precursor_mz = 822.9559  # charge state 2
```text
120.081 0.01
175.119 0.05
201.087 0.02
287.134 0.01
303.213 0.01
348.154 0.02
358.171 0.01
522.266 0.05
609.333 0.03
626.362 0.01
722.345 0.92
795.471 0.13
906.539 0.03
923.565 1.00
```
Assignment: LRSDSYISQLPLPR
Posterior probability: 0.60
Measured neutral mass: 1643.897 Da
Peak labels: {"y1": 175.119, "y8": 923.565, "b6": 722.345, "y8-17": 906.539}

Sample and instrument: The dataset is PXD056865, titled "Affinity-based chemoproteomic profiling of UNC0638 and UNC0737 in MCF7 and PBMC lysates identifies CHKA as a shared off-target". Sample species: Homo sapiens. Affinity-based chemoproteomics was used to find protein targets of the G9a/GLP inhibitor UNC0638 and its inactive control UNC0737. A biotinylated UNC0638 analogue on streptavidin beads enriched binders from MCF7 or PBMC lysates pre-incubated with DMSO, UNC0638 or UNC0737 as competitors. Sample details: strain: peripheral blood mononuclear cells; material: whole cell lysate; extract: affinity pull-down on immobilised UNC0965 (biotinylated UNC0638). Digested with trypsin. The mass spectrometer used for acquisition was Q Exactive. The software merged each recognised isotope cluster into one peak at charge 1.